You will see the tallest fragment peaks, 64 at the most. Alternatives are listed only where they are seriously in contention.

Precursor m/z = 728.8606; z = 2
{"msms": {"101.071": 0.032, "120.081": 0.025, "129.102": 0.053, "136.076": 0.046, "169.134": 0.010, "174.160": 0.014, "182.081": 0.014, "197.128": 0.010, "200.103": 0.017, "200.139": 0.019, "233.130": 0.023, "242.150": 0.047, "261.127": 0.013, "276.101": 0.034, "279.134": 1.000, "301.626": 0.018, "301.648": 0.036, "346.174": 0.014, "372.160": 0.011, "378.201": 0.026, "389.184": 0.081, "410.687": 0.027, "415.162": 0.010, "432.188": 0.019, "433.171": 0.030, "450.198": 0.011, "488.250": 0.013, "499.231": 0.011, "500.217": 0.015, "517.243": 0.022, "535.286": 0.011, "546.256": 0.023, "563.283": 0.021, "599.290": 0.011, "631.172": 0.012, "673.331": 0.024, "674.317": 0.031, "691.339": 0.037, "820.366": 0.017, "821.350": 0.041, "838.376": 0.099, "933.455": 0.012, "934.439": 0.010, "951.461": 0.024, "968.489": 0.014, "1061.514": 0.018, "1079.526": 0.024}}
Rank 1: QASYLQM[+15.9949]LQVPY
Certainty: 99%
PTMs: oxidation on M7 | Formula: C66H101N15O20S | Intensity explained: 86% | Cleavages seen: 9 of 11 | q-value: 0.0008 | From protein: coagulation factor Xa (f10.L, Q6PAG2) | Residues: 364-375 | Species: Xenopus laevis | Peptide ends: one end was not made by the enzyme | Residues whose order the peaks leave open: Q1-A2, S3-Y4
Annotated peaks:
* 279.134 = y2+
* 838.376 = b7+
* 389.184 = int. LQM[+15.9949]
* 242.150 = int. LQ
* 136.076 = Imm-Y
* 821.350 = b7-NH3+
* 691.339 = b6+
* 276.101 = int. QM[+15.9949]
* 101.071 = a1+
* 674.317 = b6-NH3+
* 433.171 = b4-NH3+
* 378.201 = y3+
* 951.461 = b8+
* 1079.526 = b9+
* 673.331 = b6-H2O+
* 546.256 = b5-NH3+
* 233.130 = int. M[+15.9949]L-CO
* 517.243 = int. QM[+15.9949]LQ
* 563.283 = b5+
* 432.188 = b4-H2O+
* 1061.514 = b9-H2O+
* 200.103 = b2+
* 820.366 = b7-H2O+
* 182.081 = y1+
* 261.127 = int. M[+15.9949]L
* 488.250 = y4-H2O+
* 933.455 = b8-H2O+
* 535.286 = a5+
* 450.198 = b4+
* 197.128 = int. VP
* 934.439 = b8-NH3+
* 169.134 = int. VP-CO

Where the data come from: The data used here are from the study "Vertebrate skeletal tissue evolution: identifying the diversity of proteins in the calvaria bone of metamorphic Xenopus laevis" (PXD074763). Origin (species): Xenopus laevis. Experimental condition: material: calvaria bone (frontoparietal); time: stage NF60 (metamorphic tadpole). The digesting enzyme was trypsin. Mass spectrometer used: Q Exactive HF-X. Fragments with a clear isotope pattern were recalculated as singly charged ions.